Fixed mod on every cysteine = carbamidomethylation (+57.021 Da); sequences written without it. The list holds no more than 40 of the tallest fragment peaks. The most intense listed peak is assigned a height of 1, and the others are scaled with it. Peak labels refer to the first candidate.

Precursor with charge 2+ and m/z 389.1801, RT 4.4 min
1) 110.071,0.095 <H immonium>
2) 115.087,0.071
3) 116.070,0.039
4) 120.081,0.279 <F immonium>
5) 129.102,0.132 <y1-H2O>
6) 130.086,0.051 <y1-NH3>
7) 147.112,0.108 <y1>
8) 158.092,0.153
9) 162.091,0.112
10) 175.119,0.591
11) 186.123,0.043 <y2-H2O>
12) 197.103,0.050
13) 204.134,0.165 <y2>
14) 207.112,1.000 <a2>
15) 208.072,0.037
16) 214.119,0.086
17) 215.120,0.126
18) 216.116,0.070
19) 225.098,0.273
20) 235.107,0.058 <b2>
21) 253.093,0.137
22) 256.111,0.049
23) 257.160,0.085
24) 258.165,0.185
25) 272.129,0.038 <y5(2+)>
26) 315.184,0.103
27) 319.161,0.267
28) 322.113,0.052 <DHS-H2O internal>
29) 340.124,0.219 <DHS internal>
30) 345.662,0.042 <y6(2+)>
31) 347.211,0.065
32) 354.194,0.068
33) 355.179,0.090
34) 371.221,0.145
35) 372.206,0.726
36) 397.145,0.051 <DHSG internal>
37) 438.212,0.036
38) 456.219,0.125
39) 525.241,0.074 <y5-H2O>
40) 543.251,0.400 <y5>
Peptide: SFDHSGK
Certainty: probable, 95%
PTMs: none
Chemical formula: C33H48N10O12
Bond coverage: 4 of 6
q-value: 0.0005

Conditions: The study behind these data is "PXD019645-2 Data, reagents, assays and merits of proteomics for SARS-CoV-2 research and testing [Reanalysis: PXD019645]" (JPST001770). The protease here was trypsin. Acquired on Orbitrap Fusion Lumos.